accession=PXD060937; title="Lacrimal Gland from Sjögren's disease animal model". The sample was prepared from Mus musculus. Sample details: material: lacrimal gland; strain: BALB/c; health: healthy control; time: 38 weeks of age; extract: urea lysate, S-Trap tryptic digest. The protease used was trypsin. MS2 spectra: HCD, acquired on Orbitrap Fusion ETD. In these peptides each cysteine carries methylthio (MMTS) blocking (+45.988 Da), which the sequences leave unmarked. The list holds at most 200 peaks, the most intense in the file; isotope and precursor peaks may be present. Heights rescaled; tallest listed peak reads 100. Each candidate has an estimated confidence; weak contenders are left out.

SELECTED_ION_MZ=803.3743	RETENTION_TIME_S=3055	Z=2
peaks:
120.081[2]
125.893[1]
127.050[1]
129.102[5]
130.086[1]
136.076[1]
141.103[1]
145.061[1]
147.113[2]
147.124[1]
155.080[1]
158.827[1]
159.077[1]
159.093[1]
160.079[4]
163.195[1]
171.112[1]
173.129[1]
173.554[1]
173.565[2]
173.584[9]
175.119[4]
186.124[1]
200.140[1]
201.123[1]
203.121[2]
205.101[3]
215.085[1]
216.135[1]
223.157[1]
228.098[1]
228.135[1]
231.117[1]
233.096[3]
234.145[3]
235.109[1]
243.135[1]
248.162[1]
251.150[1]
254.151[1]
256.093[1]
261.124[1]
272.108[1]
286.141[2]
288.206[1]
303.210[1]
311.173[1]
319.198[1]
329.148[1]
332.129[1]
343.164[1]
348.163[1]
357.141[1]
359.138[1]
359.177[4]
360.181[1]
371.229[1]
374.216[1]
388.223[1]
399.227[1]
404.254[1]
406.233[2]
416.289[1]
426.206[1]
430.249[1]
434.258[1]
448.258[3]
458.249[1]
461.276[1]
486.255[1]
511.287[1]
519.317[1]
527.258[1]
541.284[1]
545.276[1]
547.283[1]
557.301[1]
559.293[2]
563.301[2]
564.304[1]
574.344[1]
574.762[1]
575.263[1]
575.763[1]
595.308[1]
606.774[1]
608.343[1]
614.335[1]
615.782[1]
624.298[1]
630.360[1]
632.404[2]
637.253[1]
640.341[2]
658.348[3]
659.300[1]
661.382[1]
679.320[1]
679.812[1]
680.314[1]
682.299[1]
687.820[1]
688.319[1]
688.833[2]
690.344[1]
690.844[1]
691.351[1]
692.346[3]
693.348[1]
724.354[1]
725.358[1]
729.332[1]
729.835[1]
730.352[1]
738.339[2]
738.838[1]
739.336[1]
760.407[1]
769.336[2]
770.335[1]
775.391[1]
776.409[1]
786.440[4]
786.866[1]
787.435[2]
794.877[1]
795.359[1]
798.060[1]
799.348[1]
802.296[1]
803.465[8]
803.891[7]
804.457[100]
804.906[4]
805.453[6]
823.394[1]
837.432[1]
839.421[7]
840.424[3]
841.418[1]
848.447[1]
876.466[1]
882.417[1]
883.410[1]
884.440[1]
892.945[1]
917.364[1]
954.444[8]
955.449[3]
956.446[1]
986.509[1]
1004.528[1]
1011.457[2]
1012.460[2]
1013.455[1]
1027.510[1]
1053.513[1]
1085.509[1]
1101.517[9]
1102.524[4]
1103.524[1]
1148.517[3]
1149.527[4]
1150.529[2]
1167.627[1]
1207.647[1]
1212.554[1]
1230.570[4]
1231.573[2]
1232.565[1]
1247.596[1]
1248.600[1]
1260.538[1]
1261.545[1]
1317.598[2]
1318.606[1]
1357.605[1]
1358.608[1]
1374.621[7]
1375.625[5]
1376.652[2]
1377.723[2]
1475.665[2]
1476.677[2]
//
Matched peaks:
y1-H2O	129.102
y1-NH3	130.086
y1	147.113
a2	203.121
y2-H2O	216.135
b2	231.117
y2	234.145
b3	359.177
b3 13C	360.181
y4	404.254
a4	430.249
b4	458.249
y10²⁺	574.762
y10²⁺ 13C	575.263
y10²⁺ 13C2	575.763
b5	595.308
y11-NH3²⁺	615.782
y11²⁺	624.298
y12-H2O²⁺	679.320
y12-NH3²⁺	679.812
y12-NH3²⁺ 13C	680.314
y6	682.299
y12²⁺	688.319
b6	724.354
b6 13C	725.358
y13-NH3²⁺	729.332
y13-NH3²⁺ 13C	729.835
y7	769.336
y7 13C	770.335
precursor-NH3²⁺	794.877
b7	837.432
y8	882.417
y9	1011.457
y10	1148.517
y11-NH3	1230.570
y11-NH3 13C	1231.573
y11-NH3 13C2	1232.565
y11	1247.596
y12-H2O	1357.605
y12-H2O 13C	1358.608
Ranked matches:
1. MVQVHELSCEGISK	very high, 99%
Chemical formula: C66H112N18O22S3; Calculated mass: 1604.7361 Da; Error: -1.3 ppm; Backbone bonds with an ion: 10 of 13; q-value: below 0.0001; Measured neutral mass: 1604.734 Da
Looks chimeric with: MTGSEFDFEEMKR (2+, m/z 803.85): y1 175.119, b2 233.096, y3 434.258, y4 563.301, y5 692.346, y6 839.421, y7 954.444, y8 1101.517, y10 1317.598, y12 1475.665